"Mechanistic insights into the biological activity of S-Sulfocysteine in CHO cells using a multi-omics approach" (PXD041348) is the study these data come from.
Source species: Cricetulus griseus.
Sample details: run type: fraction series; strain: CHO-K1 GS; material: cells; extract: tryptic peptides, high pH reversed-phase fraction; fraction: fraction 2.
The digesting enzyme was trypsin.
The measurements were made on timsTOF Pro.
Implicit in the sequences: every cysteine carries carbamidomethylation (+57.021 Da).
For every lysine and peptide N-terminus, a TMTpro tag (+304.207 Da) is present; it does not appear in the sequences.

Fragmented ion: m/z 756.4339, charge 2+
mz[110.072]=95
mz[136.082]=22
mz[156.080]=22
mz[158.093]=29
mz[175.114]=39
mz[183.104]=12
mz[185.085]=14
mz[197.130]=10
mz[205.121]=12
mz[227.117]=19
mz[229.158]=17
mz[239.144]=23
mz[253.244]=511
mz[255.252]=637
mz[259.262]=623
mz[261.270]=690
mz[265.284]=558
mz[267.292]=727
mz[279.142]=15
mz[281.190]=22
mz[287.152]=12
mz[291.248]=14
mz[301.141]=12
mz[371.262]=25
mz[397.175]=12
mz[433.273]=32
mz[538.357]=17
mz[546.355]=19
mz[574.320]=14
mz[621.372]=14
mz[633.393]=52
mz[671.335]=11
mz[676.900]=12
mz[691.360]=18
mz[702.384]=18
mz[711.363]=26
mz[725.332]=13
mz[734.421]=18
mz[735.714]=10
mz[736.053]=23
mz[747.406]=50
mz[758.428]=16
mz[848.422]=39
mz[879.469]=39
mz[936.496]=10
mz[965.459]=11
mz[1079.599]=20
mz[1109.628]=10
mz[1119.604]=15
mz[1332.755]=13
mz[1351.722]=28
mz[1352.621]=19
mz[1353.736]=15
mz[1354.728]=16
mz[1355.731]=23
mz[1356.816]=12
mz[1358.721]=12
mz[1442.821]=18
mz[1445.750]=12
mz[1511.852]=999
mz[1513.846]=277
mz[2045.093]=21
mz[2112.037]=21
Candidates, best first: unknown